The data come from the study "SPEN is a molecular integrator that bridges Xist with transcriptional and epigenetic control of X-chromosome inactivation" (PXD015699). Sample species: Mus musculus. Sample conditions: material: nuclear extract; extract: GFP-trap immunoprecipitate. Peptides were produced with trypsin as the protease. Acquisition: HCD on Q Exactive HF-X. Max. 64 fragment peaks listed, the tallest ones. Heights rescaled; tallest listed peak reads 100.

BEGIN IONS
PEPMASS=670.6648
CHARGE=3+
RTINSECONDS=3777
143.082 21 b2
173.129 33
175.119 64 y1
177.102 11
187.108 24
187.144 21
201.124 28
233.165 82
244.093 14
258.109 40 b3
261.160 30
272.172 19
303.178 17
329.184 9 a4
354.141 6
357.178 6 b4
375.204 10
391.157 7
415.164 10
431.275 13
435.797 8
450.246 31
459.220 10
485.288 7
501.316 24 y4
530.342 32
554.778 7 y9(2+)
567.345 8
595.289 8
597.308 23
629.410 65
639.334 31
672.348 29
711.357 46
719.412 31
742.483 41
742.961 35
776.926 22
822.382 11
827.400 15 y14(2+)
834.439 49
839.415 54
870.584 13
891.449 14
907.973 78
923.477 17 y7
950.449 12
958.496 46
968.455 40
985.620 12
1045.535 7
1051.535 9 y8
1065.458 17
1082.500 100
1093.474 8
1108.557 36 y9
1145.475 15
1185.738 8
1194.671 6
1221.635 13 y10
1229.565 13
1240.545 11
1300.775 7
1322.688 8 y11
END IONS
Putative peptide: AADVDCLTLGQYMQPTKR [near certain, 99%]
PTMs: none | Chemical formula: C85H140N24O28S2 | Calculated monoisotopic mass: 2008.9710 Da | Error: +0.8 ppm | From protein: Lipoyl synthase, mitochondrial (Lias, Q99M04) | Measured neutral mass: 2008.973 Da | Residues whose order the peaks leave open: D5-L7, Y12-Q14, P15-K17